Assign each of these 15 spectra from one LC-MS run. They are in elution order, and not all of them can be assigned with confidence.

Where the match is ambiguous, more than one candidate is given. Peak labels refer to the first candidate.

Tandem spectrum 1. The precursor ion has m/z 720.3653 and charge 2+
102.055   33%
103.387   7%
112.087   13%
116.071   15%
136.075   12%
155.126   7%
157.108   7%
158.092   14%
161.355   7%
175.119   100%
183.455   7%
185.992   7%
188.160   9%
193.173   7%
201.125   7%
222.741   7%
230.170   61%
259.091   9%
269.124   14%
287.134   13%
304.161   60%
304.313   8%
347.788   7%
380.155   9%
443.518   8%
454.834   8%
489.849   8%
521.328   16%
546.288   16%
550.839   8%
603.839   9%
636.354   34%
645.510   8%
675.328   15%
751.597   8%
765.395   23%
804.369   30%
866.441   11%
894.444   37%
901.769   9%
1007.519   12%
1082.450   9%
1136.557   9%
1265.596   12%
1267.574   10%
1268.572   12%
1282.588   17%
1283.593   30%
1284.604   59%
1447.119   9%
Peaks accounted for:
| m/z | ion |
|---|---|
| 175.119 | y1 +R |
| 304.161 | y2 +E |
| 546.288 | y4 +LE |
| 675.328 | y5 +E |
| 804.369 | y6 +E |
| 1082.450 | y8 +YD |
| 521.328 | b2 +(tmt)-KY |
| 636.354 | b3 +D |
| 765.395 | b4 +E |
| 894.444 | b5 +E |
| 1007.519 | b6 +L |
| 1136.557 | b7 +E |
| 1265.596 | b8 +E |
| 157.108 | y1-18 |
| 158.092 | y1-17 |
| 287.134 | y2-17 |
| 866.441 | a5 |
| 259.091 | int. EE |
| 102.055 | E immonium |
| 112.087 | R-17 immonium |
| 136.075 | Y immonium |
| 230.170 | cleaved tag |
Peptide call: (tmt)-KYDEELEER, probability 60%; else K(tmt)YDEELEER, probability 35%
Measured neutral mass: 1438.716 Da

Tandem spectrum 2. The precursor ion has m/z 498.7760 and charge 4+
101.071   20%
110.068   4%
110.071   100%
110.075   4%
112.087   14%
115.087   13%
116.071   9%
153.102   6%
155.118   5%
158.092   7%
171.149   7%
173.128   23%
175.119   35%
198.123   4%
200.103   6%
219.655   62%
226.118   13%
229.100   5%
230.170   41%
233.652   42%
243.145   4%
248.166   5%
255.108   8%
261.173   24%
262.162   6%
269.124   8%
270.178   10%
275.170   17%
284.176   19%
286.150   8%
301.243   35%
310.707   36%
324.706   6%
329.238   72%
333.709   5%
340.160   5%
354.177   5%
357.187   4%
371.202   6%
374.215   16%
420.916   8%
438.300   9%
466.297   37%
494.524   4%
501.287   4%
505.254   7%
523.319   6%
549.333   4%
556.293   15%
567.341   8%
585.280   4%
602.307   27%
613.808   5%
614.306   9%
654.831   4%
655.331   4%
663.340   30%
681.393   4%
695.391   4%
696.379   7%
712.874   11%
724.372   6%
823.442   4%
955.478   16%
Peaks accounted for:
| m/z | ion |
|---|---|
| 175.119 | y1 +R |
| 374.215 | y3 +AQ |
| 505.254 | y4 +M |
| 602.307 | y5 +P |
| 955.478 | y8 +PQQ |
| 556.293 | y9^2+ +R |
| 371.202 | y9^3+ |
| 613.808 | y10^2+ +D |
| 663.340 | y11^2+ +V |
| 712.874 | y12^2+ +V |
| 329.238 | b1 +(tmt)-V |
| 466.297 | b2 +H |
| 233.652 | b2^2+ |
| 567.341 | b3 +T |
| 284.176 | b3^2+ |
| 333.709 | b4^2+ +V |
| 695.391 | b10^2+ |
| 158.092 | y1-17 |
| 286.150 | y2-17 |
| 357.187 | y3-17 |
| 585.280 | y5-17 |
| 654.831 | y11-17^2+ |
| 549.333 | b3-18 |
| 275.170 | b3-18^2+ |
| 324.706 | b4-18^2+ |
| 301.243 | a1 |
| 438.300 | a2 |
| 198.123 | int. PQ-28 |
| 200.103 | int. AQ |
| 226.118 | int. PQ |
| 229.100 | int. PM |
| 354.177 | int. PQQ |
| 101.071 | Q immonium |
| 110.071 | H immonium |
| 112.087 | R-17 immonium |
| 230.170 | cleaved tag |
| 614.306 | y10^2+ 13C |
| 655.331 | y11-17^2+ 13C |
Peptide call: (tmt)-VHTVVDRPQQPMAQR at M+1, probability 99%
PTMs: a TMT 6/10/11-plex tag on the N-terminus; Molecular formula: C82[13C]4H144N27[15N]O24S; Measured neutral mass: 1991.075 Da (M+1 peak)

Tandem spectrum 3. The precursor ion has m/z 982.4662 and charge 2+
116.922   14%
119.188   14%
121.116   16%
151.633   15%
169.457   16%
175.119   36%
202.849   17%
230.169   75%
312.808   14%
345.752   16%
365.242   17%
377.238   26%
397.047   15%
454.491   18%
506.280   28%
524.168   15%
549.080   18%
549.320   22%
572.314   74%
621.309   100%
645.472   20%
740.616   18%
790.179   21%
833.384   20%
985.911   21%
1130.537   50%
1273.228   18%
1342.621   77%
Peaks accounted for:
| m/z | ion |
|---|---|
| 175.119 | y1 +R |
| 572.314 | y5 |
| 1130.537 | y10 |
| 1342.621 | y12 +PD |
| 377.238 | b1 +(tmt)-F |
| 506.280 | b2 +E |
| 621.309 | b3 +D |
| 833.384 | b5 +PD |
| 230.169 | cleaved tag |
Peptide call: (tmt)-FEDPDAETQEPTQAR at M+1, probability 90%
PTMs: a TMT 6/10/11-plex tag on the N-terminus; Molecular formula: C80[13C]4H128N21[15N]O32; Measured neutral mass: 1962.918 Da (M+1 peak)

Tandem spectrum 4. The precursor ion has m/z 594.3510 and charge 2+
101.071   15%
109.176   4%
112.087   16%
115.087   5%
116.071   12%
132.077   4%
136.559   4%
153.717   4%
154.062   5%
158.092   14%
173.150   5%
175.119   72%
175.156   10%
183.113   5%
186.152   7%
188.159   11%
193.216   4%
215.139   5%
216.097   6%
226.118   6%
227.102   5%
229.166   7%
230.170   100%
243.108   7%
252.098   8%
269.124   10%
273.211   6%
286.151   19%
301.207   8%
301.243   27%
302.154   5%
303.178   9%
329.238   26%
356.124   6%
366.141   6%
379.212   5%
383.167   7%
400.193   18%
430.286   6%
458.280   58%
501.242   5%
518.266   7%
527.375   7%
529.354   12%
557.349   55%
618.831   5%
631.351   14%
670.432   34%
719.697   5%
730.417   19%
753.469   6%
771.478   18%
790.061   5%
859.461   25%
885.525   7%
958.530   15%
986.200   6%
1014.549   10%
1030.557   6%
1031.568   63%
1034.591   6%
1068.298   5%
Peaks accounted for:
| m/z | ion |
|---|---|
| 175.119 | y1 +R |
| 303.178 | y2 +Q |
| 518.266 | y4 +TN |
| 631.351 | y5 +L |
| 730.417 | y6 +V |
| 859.461 | y7 +E |
| 329.238 | b1 +(tmt)-V |
| 458.280 | b2 +E |
| 557.349 | b3 +V |
| 670.432 | b4 +L |
| 771.478 | b5 +T |
| 885.525 | b6 +N |
| 158.092 | y1-17 |
| 286.151 | y2-17 |
| 400.193 | y3-17 |
| 501.242 | y4-17 |
| 753.469 | b5-18 |
| 301.243 | a1 |
| 430.286 | a2 |
| 529.354 | a3 |
| 215.139 | int. LT |
| 216.097 | int. TN |
| 243.108 | int. NQ |
| 101.071 | Q immonium |
| 112.087 | R-17 immonium |
| 230.170 | cleaved tag |
Peptide call: (tmt)-VEVLTNQR, probability 99%
PTMs: a TMT 6/10/11-plex tag on the N-terminus; Molecular formula: C48[13C]4H91N14[15N]O16; Precursor error: +0.1 ppm; Measured neutral mass: 1186.687 Da; Peptide ends: one end was not made by the enzyme

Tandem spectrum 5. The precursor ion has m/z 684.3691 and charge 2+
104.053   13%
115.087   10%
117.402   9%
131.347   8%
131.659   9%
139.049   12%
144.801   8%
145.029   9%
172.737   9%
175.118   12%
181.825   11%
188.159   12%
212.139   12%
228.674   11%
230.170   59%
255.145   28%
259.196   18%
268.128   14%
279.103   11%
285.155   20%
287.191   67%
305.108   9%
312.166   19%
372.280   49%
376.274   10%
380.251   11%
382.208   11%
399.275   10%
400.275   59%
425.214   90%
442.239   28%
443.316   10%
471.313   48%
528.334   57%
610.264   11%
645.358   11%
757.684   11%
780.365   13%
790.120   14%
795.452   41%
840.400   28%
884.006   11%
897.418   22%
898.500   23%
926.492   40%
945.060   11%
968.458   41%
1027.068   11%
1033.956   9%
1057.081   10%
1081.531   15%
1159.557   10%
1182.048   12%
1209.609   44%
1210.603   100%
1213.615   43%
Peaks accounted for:
| m/z | ion |
|---|---|
| 175.118 | y1 +R |
| 442.239 | y4 +P(ox)GP |
| 840.400 | y8 |
| 897.418 | y9 +G |
| 968.458 | y10 +A |
| 1081.531 | y11 +L |
| 287.191 | b1 +(tmt)-G |
| 400.275 | b2 +L |
| 471.313 | b3 +A |
| 528.334 | b4 +G |
| 795.452 | b7 +PP(ox)G |
| 926.492 | b8 +M |
| 255.145 | y2-17 |
| 312.166 | y3-17 |
| 425.214 | y4-17 |
| 259.196 | a1 |
| 372.280 | a2 |
| 443.316 | a3 |
| 898.500 | a8 |
| 268.128 | int. GPP(ox) |
| 104.053 | M immonium |
| 230.170 | cleaved tag |
Peptide call: (tmt)-GLAGPP(ox)GMP(ox)GPR, probability 70%
Measured neutral mass: 1366.724 Da

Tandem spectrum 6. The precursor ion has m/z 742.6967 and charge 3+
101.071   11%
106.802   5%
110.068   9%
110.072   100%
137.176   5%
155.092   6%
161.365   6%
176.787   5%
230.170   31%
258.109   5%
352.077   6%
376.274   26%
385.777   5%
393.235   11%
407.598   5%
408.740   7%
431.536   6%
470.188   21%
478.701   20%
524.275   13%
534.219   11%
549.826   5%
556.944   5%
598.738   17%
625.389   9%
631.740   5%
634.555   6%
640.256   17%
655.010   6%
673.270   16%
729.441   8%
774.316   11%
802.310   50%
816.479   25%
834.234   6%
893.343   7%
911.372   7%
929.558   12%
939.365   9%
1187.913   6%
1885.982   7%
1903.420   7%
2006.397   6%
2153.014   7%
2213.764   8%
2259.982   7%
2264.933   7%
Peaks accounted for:
| m/z | ion |
|---|---|
| 376.274 | y1 +K(tmt) |
| 729.441 | y4 +SH(ox)L |
| 816.479 | y5 +S |
| 408.740 | y5^2+ |
| 929.558 | y6 +I |
| 393.235 | b1 +(tmt)-Y |
| 524.275 | b2 +M |
| 673.270 | b3 +C(mmts) |
| 802.310 | b4 +E |
| 939.365 | b5 +H |
| 470.188 | b5^2+ |
| 534.219 | b6^2+ +Q |
| 598.738 | b7^2+ +E |
| 625.389 | y3-17 |
| 640.256 | b8-18^2+ |
| 774.316 | a4 |
| 911.372 | a5 |
| 258.109 | int. QE |
| 101.071 | Q immonium |
| 110.072 | H immonium |
| 230.170 | cleaved tag |
Peptide call: (tmt)-YMC(mmts)EHQETISSH(ox)LK(tmt), probability 70%
Measured neutral mass: 2225.068 Da

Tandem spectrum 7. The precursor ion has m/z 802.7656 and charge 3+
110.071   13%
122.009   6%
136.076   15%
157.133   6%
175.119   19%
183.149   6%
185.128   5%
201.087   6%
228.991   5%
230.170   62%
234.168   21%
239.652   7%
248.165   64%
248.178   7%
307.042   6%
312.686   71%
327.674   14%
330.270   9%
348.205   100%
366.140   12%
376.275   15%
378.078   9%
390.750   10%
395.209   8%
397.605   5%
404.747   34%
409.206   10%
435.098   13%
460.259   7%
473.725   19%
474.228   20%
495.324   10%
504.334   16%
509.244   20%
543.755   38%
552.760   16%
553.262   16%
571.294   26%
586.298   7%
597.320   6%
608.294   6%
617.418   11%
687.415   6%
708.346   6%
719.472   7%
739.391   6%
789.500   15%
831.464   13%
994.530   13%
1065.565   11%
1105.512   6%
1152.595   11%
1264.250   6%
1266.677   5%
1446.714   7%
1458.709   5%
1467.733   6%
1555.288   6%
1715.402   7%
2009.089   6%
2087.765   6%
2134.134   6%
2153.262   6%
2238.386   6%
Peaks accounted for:
| m/z | ion |
|---|---|
| 175.119 | y1 +R |
| 687.415 | y6 |
| 831.464 | y8 +GS |
| 994.530 | y9 +Y |
| 1065.565 | y10 +A |
| 1152.595 | y11 +S |
| 1467.733 | y14 +SDL |
| 495.324 | b2 +(tmt)-KH |
| 248.165 | b2^2+ |
| 312.686 | b3^2+ +E |
| 348.205 | b4^2+ +A |
| 404.747 | b5^2+ +L |
| 571.294 | b8^2+ +MSD |
| 239.652 | b2-17^2+ |
| 330.270 | a1 |
| 157.133 | int. AL-28 |
| 185.128 | int. AL |
| 201.087 | int. EA |
| 110.071 | H immonium |
| 136.076 | Y immonium |
| 230.170 | cleaved tag |
Peptide call: (tmt)-KHEALMSDLSAYGSSIQALR, probability 90%
PTMs: a TMT 6/10/11-plex tag on the N-terminus; Molecular formula: C101[13C]4H173N28[15N]O33S; Precursor error: +7.2 ppm; Measured neutral mass: 2405.275 Da

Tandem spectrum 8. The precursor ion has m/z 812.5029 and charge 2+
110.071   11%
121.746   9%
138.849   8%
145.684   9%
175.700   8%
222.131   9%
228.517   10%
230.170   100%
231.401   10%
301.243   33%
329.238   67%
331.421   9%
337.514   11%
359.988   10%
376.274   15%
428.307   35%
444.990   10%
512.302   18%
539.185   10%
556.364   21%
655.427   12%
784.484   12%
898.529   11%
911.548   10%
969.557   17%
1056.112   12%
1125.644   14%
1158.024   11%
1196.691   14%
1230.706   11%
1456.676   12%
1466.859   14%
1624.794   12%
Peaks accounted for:
| m/z | ion |
|---|---|
| 376.274 | y1 +K(tmt) |
| 784.484 | y5 |
| 898.529 | y6 +N |
| 969.557 | y7 +A |
| 1125.644 | y9 +GV |
| 1196.691 | y10 +A |
| 329.238 | b1 +(tmt)-V |
| 428.307 | b2 +V |
| 556.364 | b4 +AG |
| 655.427 | b5 +V |
| 911.548 | b8 +ANA |
| 512.302 | y2-17 |
| 1230.706 | b11-18 |
| 301.243 | a1 |
| 110.071 | H immonium |
| 230.170 | cleaved tag |
Peptide call: (tmt)-VVAGVANALAH(ox)K(tmt), probability 70%
Measured neutral mass: 1622.991 Da

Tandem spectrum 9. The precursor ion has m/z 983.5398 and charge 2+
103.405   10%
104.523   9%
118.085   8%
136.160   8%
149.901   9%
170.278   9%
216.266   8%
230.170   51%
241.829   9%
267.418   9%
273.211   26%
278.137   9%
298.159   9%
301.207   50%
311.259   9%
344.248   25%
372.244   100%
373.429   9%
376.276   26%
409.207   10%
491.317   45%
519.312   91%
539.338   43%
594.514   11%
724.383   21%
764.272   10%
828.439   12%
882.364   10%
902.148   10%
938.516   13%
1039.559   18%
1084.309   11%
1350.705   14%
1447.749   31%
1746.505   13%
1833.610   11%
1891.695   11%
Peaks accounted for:
| m/z | ion |
|---|---|
| 376.276 | y1 +K(tmt) |
| 539.338 | y2 +Y |
| 938.516 | y6 |
| 1039.559 | y7 +T |
| 1350.705 | y10 +PDV |
| 1447.749 | y11 +P |
| 724.383 | y11^2+ |
| 301.207 | b1 +(tmt)-A |
| 372.244 | b2 +A |
| 519.312 | b3 +F |
| 828.439 | b6 +PPD |
| 273.211 | a1 |
| 344.248 | a2 |
| 491.317 | a3 |
| 409.207 | int. PPDV |
| 230.170 | cleaved tag |
Peptide call: (tmt)-AAFPPDVTGNLDYK(tmt), probability 99%
PTMs: a TMT 6/10/11-plex tag on the N-terminus and a TMT 6/10/11-plex tag on K14; Molecular formula: C85[13C]8H142N18[15N]2O26; Precursor error: +1.9 ppm; Measured neutral mass: 1965.065 Da; Peptide ends: one end was not made by the enzyme

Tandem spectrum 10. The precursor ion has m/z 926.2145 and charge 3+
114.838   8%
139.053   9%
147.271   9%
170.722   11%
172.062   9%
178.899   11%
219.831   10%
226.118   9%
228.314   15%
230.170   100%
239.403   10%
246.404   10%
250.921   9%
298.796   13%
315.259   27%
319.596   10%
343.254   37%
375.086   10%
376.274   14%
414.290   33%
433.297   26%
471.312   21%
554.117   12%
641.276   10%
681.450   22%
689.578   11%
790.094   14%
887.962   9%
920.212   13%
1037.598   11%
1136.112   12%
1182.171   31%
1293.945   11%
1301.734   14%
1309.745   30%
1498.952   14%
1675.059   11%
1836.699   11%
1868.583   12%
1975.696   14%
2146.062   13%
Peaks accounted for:
| m/z | ion |
|---|---|
| 376.274 | y1 +K(tmt) |
| 433.297 | y2 +G |
| 343.254 | b1 +(tmt)-L |
| 414.290 | b2 +A |
| 471.312 | b3 +G |
| 681.450 | b5 +PL |
| 1301.734 | y12-17 |
| 315.259 | a1 |
| 920.212 | precursor-17^3+ |
| 226.118 | int. AGP |
| 230.170 | cleaved tag |
Peptide call: (tmt)-LAGPLPAGGLRPGASVLTASGQAAGK(tmt) at M+1, probability 60%
Measured neutral mass: 2775.622 Da (M+1 peak)

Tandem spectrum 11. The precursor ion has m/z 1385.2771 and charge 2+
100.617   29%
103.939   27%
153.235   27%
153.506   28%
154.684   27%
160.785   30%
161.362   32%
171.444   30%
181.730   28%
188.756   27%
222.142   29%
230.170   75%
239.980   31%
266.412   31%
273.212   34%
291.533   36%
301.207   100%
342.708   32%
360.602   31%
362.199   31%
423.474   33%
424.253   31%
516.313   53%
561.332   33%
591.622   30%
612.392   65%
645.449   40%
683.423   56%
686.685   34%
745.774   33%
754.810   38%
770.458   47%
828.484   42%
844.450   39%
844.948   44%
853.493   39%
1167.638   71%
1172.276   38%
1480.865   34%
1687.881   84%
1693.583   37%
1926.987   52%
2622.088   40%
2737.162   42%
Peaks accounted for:
| m/z | ion |
|---|---|
| 516.313 | y4 |
| 1167.638 | y11 |
| 1687.881 | y16 |
| 844.450 | y16^2+ |
| 301.207 | b1 +(tmt)-A |
| 612.392 | b4 +PTL |
| 683.423 | b5 +A |
| 770.458 | b6 +S |
| 853.493 | b7-18 |
| 273.212 | a1 |
| 230.170 | cleaved tag |
| 844.948 | y16^2+ 13C |
Peptide call: (tmt)-APTLASTPIPPTPQPPIAASDVELR at M+1, probability 90%
PTMs: a TMT 6/10/11-plex tag on the N-terminus; Molecular formula: C122[13C]4H207N30[15N]O38; Measured neutral mass: 2768.540 Da (M+1 peak)

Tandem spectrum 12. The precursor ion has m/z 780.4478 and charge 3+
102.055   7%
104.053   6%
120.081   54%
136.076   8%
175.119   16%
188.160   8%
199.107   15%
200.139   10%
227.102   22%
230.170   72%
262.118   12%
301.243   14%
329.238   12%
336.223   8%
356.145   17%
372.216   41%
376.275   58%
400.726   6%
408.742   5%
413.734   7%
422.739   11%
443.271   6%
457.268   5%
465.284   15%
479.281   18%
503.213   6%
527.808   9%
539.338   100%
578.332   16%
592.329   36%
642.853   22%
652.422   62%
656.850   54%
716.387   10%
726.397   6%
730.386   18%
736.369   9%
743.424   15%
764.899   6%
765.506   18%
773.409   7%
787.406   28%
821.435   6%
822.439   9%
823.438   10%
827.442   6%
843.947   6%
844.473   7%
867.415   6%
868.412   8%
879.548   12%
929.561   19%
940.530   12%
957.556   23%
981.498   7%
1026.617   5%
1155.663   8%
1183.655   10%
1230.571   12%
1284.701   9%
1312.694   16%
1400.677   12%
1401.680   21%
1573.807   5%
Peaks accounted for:
| m/z | ion |
|---|---|
| 376.275 | y1 +K(tmt) |
| 539.338 | y2 +Y |
| 652.422 | y3 +L |
| 765.506 | y4 +L |
| 879.548 | y5 +N |
| 1026.617 | y6 +F |
| 1155.663 | y7 +E |
| 578.332 | y7^2+ |
| 1284.701 | y8 +E |
| 642.853 | y8^2+ |
| 743.424 | b4 |
| 372.216 | b4^2+ |
| 844.473 | b5 +T |
| 422.739 | b5^2+ |
| 957.556 | b6 +L |
| 479.281 | b6^2+ |
| 527.808 | b7^2+ +P |
| 1183.655 | b8 +E |
| 592.329 | b8^2+ |
| 1312.694 | b9 +E |
| 656.850 | b9^2+ |
| 730.386 | b10^2+ +F |
| 1573.807 | b11 +N |
| 787.406 | b11^2+ |
| 843.947 | b12^2+ +L |
| 726.397 | b4-17 |
| 827.442 | b5-17 |
| 413.734 | b5-18^2+ |
| 940.530 | b6-17 |
| 929.561 | a6 |
| 199.107 | int. PE-28 |
| 227.102 | int. PE |
| 262.118 | int. FN |
| 356.145 | int. PEE |
| 503.213 | int. PEEF |
| 102.055 | E immonium |
| 120.081 | F immonium |
| 136.076 | Y immonium |
| 230.170 | cleaved tag |
Peptide call: (tmt)-LREDTLPEEFNLLYK(tmt) at M+1, probability 90%
PTMs: a TMT 6/10/11-plex tag on the N-terminus and a TMT 6/10/11-plex tag on K15; Molecular formula: C102[13C]8H174N22[15N]2O31; Measured neutral mass: 2338.322 Da (M+1 peak)

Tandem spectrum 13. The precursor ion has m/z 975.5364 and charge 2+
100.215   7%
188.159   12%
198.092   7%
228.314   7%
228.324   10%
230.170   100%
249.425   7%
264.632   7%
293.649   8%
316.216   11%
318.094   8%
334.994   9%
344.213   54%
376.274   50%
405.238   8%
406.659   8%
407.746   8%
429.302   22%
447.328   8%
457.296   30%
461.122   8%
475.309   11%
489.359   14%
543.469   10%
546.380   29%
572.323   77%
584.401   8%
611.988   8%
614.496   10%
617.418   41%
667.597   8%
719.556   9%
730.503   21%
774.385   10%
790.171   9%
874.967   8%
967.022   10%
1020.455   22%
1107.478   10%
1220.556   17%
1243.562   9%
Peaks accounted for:
| m/z | ion |
|---|---|
| 376.274 | y1 +K(tmt) |
| 489.359 | y2 +L |
| 546.380 | y3 +G |
| 617.418 | y4 +A |
| 730.503 | y5 +L |
| 344.213 | b1 +(tmt)-N |
| 457.296 | b2 +L |
| 572.323 | b3 +N(deam) |
| 774.385 | b5 +SD |
| 1020.455 | b7 +MD |
| 1107.478 | b8 +S |
| 1220.556 | b9 +I |
| 316.216 | a1 |
| 429.302 | a2 |
| 967.022 | precursor-17^2+ |
| 318.094 | int. N(deam)SD |
| 230.170 | cleaved tag |
Peptide call: (tmt)-NLN(deam)SDMDSILAGLK(tmt), probability 99%
PTMs: a TMT 6/10/11-plex tag on the N-terminus, deamidation on N3 and a TMT 6/10/11-plex tag on K14; Molecular formula: C78[13C]8H146N18[15N]2O28S; Precursor error: +1.9 ppm; Measured neutral mass: 1949.058 Da

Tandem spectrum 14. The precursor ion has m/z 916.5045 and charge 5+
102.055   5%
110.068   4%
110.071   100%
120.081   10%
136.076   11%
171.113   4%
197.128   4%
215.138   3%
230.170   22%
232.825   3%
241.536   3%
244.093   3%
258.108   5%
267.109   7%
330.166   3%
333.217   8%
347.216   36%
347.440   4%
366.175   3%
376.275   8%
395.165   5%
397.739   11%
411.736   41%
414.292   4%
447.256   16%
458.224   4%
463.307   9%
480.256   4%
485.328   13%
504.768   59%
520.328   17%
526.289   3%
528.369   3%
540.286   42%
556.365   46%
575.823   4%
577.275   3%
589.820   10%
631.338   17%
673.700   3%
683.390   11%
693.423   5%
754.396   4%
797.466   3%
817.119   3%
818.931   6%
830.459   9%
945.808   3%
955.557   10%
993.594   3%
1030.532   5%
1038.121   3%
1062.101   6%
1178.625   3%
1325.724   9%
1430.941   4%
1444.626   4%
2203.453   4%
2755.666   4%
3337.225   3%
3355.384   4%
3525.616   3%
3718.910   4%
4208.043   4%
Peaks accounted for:
| m/z | ion |
|---|---|
| 376.275 | y1 +K(tmt) |
| 463.307 | y2 +S |
| 520.328 | y3 +G |
| 683.390 | y4 +Y |
| 830.459 | y5 +F |
| 480.256 | y6^2+ +E |
| 1030.532 | y7 +A |
| 1325.724 | y10 +PVV |
| 955.557 | y13^2+ +NLK(tmt) |
| 414.292 | b2 +(tmt)-AI |
| 485.328 | b3 +A |
| 556.365 | b4 +A |
| 693.423 | b5 +H |
| 347.216 | b5^2+ |
| 411.736 | b6^2+ +E |
| 447.256 | b7^2+ +A |
| 504.768 | b8^2+ +D |
| 540.286 | b9^2+ +A |
| 1178.625 | b10 +V |
| 589.820 | b10^2+ |
| 754.396 | b13^2+ +TLD |
| 631.338 | b11-18^2+ |
| 528.369 | a4 |
| 171.113 | int. AV |
| 197.128 | int. PV |
| 215.138 | int. TL |
| 244.093 | int. DAG |
| 258.108 | int. ADA |
| 267.109 | int. HE |
| 330.166 | int. TLD |
| 366.175 | int. VHE |
| 395.165 | int. HEAG |
| 797.466 | int. PN(deam)NLK(tmt) |
| 102.055 | E immonium |
| 110.071 | H immonium |
| 120.081 | F immonium |
| 136.076 | Y immonium |
| 230.170 | cleaved tag |
Peptide call: (tmt)-AIAAHEADAVTLDAGLVHEAGLTPN(deam)NLK(tmt)PVVAEFYGSK(tmt) at M+1, probability 70%; else (tmt)-AIAAHEADAVTLDAGLVHEAGLTPNN(deam)LK(tmt)PVVAEFYGSK(tmt) at M+1, probability 10%; else (tmt)-AIAAHEADAVTLDAGLVHEAGLTPNNLK(tmt)PVVAEFYGSK(tmt) at M+2, probability 10%
Measured neutral mass: 4577.486 Da (M+1 peak)

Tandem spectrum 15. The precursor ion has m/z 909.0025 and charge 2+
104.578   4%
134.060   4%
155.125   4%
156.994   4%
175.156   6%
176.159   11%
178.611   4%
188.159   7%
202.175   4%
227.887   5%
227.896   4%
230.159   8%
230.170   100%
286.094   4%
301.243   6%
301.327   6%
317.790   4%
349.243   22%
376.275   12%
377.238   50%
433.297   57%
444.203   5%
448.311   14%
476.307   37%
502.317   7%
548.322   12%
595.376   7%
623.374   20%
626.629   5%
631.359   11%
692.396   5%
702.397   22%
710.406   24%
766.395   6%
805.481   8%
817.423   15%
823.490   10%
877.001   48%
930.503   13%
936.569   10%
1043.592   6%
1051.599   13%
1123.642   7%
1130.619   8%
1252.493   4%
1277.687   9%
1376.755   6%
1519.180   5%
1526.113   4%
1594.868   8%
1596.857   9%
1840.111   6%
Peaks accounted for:
| m/z | ion |
|---|---|
| 376.275 | y1 +K(tmt) |
| 433.297 | y2 +G |
| 548.322 | y3 +N(deam) |
| 766.395 | y5 +AM(ox) |
| 377.238 | b1 +(tmt)-F |
| 476.307 | b2 +V |
| 623.374 | b3 +F |
| 710.406 | b4 +S |
| 823.490 | b5 +L |
| 936.569 | b6 +L |
| 1051.599 | b7 +D |
| 631.359 | y4-64 |
| 702.397 | y5-64 |
| 817.423 | y6-64 |
| 930.503 | y7-64 |
| 1043.592 | y8-64 |
| 1130.619 | y9-64 |
| 1277.687 | y10-64 |
| 1376.755 | y11-64 |
| 692.396 | b4-18 |
| 805.481 | b5-18 |
| 349.243 | a1 |
| 448.311 | a2 |
| 595.376 | a3 |
| 877.001 | precursor-64^2+ |
| 230.170 | cleaved tag |
Peptide call: (tmt)-FVFSLLDAM(ox)N(deam)GK(tmt), probability 90%
PTMs: a TMT 6/10/11-plex tag on the N-terminus, oxidation on M9, deamidation on N10 and a TMT 6/10/11-plex tag on K12; Molecular formula: C78[13C]8H135N15[15N]2O23S; Precursor error: +3.2 ppm; Measured neutral mass: 1815.990 Da

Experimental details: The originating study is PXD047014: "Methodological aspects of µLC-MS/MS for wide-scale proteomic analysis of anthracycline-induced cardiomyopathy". Organism of origin: Oryctolagus cuniculus. LV myocardium lysed in SDC/urea, TCEP/MMTS, acetone precipitation, Lys-C/trypsin digestion, TMT 10-plex labelling and pooling, high-pH reversed-phase fractionation, microflow (HALO C18, 1 mm) or nanoflow LC on Q Exactive Plus, positive mode MS2. Protease for the digest: trypsin. Acquired with HCD fragmentation.